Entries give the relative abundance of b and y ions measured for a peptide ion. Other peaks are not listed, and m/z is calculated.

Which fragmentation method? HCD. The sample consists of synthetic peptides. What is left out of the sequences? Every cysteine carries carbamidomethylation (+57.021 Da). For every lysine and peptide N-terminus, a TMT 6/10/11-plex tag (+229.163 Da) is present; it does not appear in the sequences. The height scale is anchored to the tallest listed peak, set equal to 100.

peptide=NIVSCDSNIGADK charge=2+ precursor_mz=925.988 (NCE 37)
> (344.213 100) = b1+
> (376.276 88) = y1+
> (457.297 74) = b2+
> (556.366 44) = b3+
> (619.361 40) = y4+
> (918.455 20) = b6+
> (491.303 18) = y2+
> (933.520 16) = y7+
> (643.398 14) = b4+
> (1119.530 13) = b8+
> (732.445 11) = y5+
> (562.340 10) = y3+
> (1295.610 10) = y10+
> (846.488 7) = y6+
> (1005.487 5) = b7+
> (1048.547 5) = y8+
> (803.428 4) = b5+
> (1208.578 4) = y9+
> (1232.614 4) = b9+
> (1394.678 4) = y11+
> (1475.700 4) = b12+
> (1289.636 2) = b10+
> (1360.673 1) = b11+
> (1507.762 1) = y12+

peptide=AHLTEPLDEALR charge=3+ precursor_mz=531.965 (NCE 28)
> (813.446 100) = y7+
> (407.227 87) = y7++
> (391.224 61) = b5++
> (438.266 53) = b2+
> (326.703 49) = b4++
> (781.441 37) = b5+
> (603.310 35) = y5+
> (551.350 23) = b3+
> (488.283 18) = y4+
> (716.394 18) = y6+
> (439.750 17) = b6++
> (942.489 17) = y8+
> (276.179 16) = b3++
> (652.398 11) = b4+
> (1043.537 10) = y9+
> (359.240 8) = y3+
> (175.119 7) = y1+
> (219.637 7) = b2++
> (553.806 6) = b8++
> (288.203 3) = y2+
> (301.207 3) = b1+
> (496.292 3) = b7++
> (618.327 2) = b9++
> (358.701 1) = y6++
> (471.748 1) = y8++
> (578.814 1) = y10++
> (653.846 1) = b10++

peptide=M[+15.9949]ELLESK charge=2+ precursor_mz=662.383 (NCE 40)
> (463.308 100) = y2+
> (592.350 64) = y3+
> (376.276 53) = y1+
> (705.434 47) = y4+
> (818.518 29) = y5+
> (947.561 27) = y6+
> (506.248 10) = b2+
> (377.206 7) = b1+
> (619.332 6) = b3+
> (732.416 3) = b4+

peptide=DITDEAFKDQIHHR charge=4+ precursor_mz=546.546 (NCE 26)
> (542.285 100) = y11+++
> (655.370 55) = y8++
> (674.356 55) = b4+
> (449.237 45) = y3+
> (747.398 45) = b9++
> (803.398 45) = b5+
> (503.942 36) = y10+++
> (581.836 36) = y7++
> (670.355 36) = b13+++
> (690.889 36) = y9++
> (811.427 36) = b10++
> (175.119 27) = y1+
> (312.178 27) = y2+
> (460.928 27) = y9+++
> (874.436 27) = b6+
> (225.122 18) = y3++
> (437.249 18) = y8+++
> (458.281 18) = b2+
> (559.329 18) = b3+
> (562.321 18) = y4+
> (624.668 18) = b12+++
> (689.885 18) = b8++
> (690.379 18) = y5+
> (805.406 18) = y6+
> (812.923 18) = y11++
> (867.969 18) = b11++
> (345.693 9) = y5++
> (755.410 9) = y10++
> (936.499 9) = b12++

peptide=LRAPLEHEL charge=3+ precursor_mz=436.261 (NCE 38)
> (455.290 100) = b6++
> (523.819 20) = b7++
> (909.572 18) = b6+
> (390.768 13) = b5++
> (132.102 10) = y1+
> (250.181 7) = b2++
> (334.226 4) = b4++
> (343.254 4) = b1+
> (285.700 3) = b3++
> (780.529 3) = b5+
> (499.355 2) = b2+
> (570.393 2) = b3+
> (588.340 2) = b8++
> (398.203 1) = y3+

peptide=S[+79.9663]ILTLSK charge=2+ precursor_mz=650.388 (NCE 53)
> (376.276 100) = y1+
> (463.308 86) = y2+
> (397.169 55) = b1+
> (576.392 29) = y3+
> (677.440 19) = y4+
> (790.524 6) = y5+

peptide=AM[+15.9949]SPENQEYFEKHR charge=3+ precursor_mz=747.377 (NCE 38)
> (175.119 100) = y1+
> (853.428 94) = y11++
> (301.207 47) = b1+
> (554.809 38) = y6++
> (896.944 38) = y12++
> (335.222 32) = y3++
> (740.381 29) = y9++
> (535.275 24) = b3+
> (945.547 22) = y5+
> (1108.610 21) = y6+
> (312.178 17) = y2+
> (761.370 14) = b5+
> (683.359 13) = y8++
> (448.243 12) = b2+
> (473.277 11) = y5++
> (669.436 11) = y3+
> (798.478 11) = y4+
> (875.413 11) = b6+
> (1003.472 11) = b7+
> (1237.653 11) = y7+
> (619.330 7) = y7++
> (964.977 7) = b12++
> (1033.506 5) = b13++

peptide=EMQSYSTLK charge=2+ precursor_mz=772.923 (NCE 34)
> (376.276 100) = y1+
> (359.213 92) = b1+
> (618.312 54) = b3+
> (490.253 48) = b2+
> (677.440 46) = y4+
> (705.344 44) = b4+
> (927.535 41) = y6+
> (489.360 37) = y2+
> (590.407 27) = y3+
> (868.407 27) = b5+
> (1186.634 22) = y8+
> (955.439 20) = b6+
> (1055.593 19) = y7+
> (1056.487 17) = b7+
> (1169.571 14) = b8+

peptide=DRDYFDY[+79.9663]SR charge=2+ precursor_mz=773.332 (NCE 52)
> (175.119 100) = y1+
> (345.197 40) = b1+
> (505.181 29) = y3+
> (262.151 14) = y2+
> (501.298 7) = b2+
> (521.246 7) = b6++
> (616.325 5) = b3+
> (620.208 5) = y4+
> (930.339 4) = y6+
> (767.276 3) = y5+

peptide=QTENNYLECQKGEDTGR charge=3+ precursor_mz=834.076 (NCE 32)
> (333.188 100) = y3+
> (1084.520 83) = b14++
> (899.933 50) = y13++
> (640.317 33) = y9++
> (1163.555 33) = b16++
> (175.119 17) = y1+
> (358.229 17) = b1+
> (816.405 17) = b5+
> (1072.000 17) = y16++

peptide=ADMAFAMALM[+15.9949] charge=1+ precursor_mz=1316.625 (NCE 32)
> (836.417 100) = b6+
> (1038.495 84) = b8+
> (967.458 79) = b7+
> (765.380 72) = b5+
> (618.312 51) = b4+
> (1151.579 31) = b9+
> (416.234 30) = b2+
> (547.275 25) = b3+
> (301.207 5) = b1+
> (279.137 3) = y2+
> (166.053 2) = y1+

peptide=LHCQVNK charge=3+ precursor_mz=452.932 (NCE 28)
> (490.319 100) = y2+
> (384.705 98) = b4++
> (376.276 62) = y1+
> (589.387 48) = y3+
> (480.313 39) = b2+
> (434.239 33) = b5++
> (320.676 22) = b3++
> (439.242 15) = y5++
> (640.344 15) = b3+
> (491.261 9) = b6++
> (717.446 9) = y4+
> (240.660 7) = b2++
> (343.254 6) = b1+

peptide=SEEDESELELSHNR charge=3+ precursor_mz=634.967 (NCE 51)
> (690.314 100) = b4+
> (446.245 44) = b2+
> (575.287 34) = b3+
> (175.119 31) = y1+
> (317.202 26) = b1+
> (819.357 25) = b5+
> (513.253 22) = y4+
> (289.162 18) = y2+
> (626.337 15) = y5+
> (426.221 11) = y3+
> (906.389 10) = b6+
> (755.379 8) = y6+
> (213.614 7) = y3++
> (1035.432 4) = b7+
> (868.464 3) = y7+
> (257.130 2) = y4++